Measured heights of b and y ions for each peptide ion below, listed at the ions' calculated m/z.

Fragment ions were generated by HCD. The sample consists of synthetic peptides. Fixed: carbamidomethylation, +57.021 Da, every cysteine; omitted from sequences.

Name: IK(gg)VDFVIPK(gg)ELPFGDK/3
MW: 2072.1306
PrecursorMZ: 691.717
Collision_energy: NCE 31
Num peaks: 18
147.113 20 y_1
262.140 10 y_2
319.161 20 y_3
356.229 20 b_2
455.298 20 b_3
563.282 110 y_5
570.325 20 b_4
572.803 999 y_9^2+
629.346 80 y_10^2+
634.872 20 b_9^2+
676.366 40 y_6
717.393 110 b_5
805.409 50 y_7
816.461 280 b_6
929.545 120 b_7
1047.547 30 y_8
1144.600 250 y_9
1257.684 10 y_10

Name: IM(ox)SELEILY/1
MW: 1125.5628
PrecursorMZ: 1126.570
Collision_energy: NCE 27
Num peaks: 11
261.127 90 b_2
295.165 10 y_2
348.159 40 b_3
477.201 280 b_4
537.292 10 y_4
590.285 230 b_5
650.376 20 y_5
719.328 859 b_6
832.412 999 b_7
866.451 10 y_7
945.496 360 b_8

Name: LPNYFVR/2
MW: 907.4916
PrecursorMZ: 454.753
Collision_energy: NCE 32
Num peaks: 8
175.119 370 y_1
211.144 80 b_2
274.187 90 y_2
398.211 539 y_6^2+
421.256 160 y_3
584.319 410 y_4
698.362 999 y_5
795.415 420 y_6

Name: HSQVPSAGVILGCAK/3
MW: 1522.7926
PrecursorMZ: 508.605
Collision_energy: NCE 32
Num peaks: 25
147.113 80 y_1
218.150 120 y_2
225.098 50 b_2
275.143 20 b_5^2+
318.659 20 b_6^2+
331.189 70 y_6^2+
353.157 90 b_3
354.177 50 b_7^2+
378.181 130 y_3
382.688 160 b_8^2+
432.222 50 b_9^2+
435.202 949 y_4
452.225 589 b_4
548.286 999 y_5
549.278 220 b_5
636.310 120 b_6
661.370 849 y_6
707.347 90 b_7
760.439 70 y_7
764.369 849 b_8
817.460 190 y_8
863.437 639 b_9
888.497 60 y_9
975.529 60 y_10
976.521 160 b_10

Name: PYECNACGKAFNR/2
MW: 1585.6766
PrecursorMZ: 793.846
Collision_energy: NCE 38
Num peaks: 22
175.119 395 y_1
261.123 929 b_2
289.162 232 y_2
390.166 534 b_3
426.711 70 y_7^2+
436.230 349 y_3
507.267 743 y_4
519.251 46 y_9^2+
550.197 186 b_4
599.266 139 y_10^2+
635.362 186 y_5
663.788 116 y_11^2+
692.384 767 y_6
735.277 93 b_6
745.319 116 y_12^2+
852.414 999 y_7
923.452 883 y_8
1037.495 674 y_9
1151.461 23 b_10
1197.525 976 y_10
1326.568 837 y_11
1489.631 325 y_12

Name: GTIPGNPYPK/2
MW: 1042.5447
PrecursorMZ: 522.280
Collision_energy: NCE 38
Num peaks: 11
147.113 140 y_1
159.076 110 b_2
244.166 849 y_2
338.177 40 y_6^2+
386.703 380 y_7^2+
407.229 70 y_3
504.282 440 y_4
618.325 110 y_5
675.346 380 y_6
772.399 999 y_7
885.483 20 y_8

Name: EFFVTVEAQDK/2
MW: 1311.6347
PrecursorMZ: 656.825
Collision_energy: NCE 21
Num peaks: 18
147.113 30 y_1
262.140 50 y_2
277.118 320 b_2
390.198 40 y_3
424.187 280 b_3
445.235 40 y_8^2+
461.235 130 y_4
518.769 130 y_9^2+
523.255 140 b_4
590.278 340 y_5
592.303 20 y_10^2+
624.303 50 b_5
689.346 300 y_6
723.371 20 b_6
790.394 999 y_7
852.414 10 b_7
889.463 310 y_8
1036.531 290 y_9

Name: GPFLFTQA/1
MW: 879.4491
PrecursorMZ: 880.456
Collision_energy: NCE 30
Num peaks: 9
155.081 240 b_2
218.114 190 y_2
302.150 999 b_3
319.161 160 y_3
415.234 350 b_4
466.230 70 y_4
562.302 190 b_5
579.314 20 y_5
663.350 100 b_6

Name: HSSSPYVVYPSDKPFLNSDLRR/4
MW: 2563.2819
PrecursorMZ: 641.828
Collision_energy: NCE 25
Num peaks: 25
222.656 35 y_3^2+
225.098 18 b_2
248.611 18 b_5^2+
379.677 158 b_7^2+
415.907 35 y_10^3+
429.211 158 b_8^2+
510.743 35 b_9^2+
515.611 245 y_13^3+
559.309 18 y_9^2+
569.965 193 y_14^3+
602.988 53 y_15^3+
623.357 88 y_10^2+
636.011 35 y_16^3+
659.278 158 b_6
722.716 18 y_18^3+
724.386 53 y_12^2+
758.347 245 b_7
772.913 999 y_13^2+
780.738 18 y_20^3+
809.748 35 y_21^3+
854.444 298 y_14^2+
857.415 245 b_8
903.979 123 y_15^2+
953.513 18 y_16^2+
1020.479 35 b_9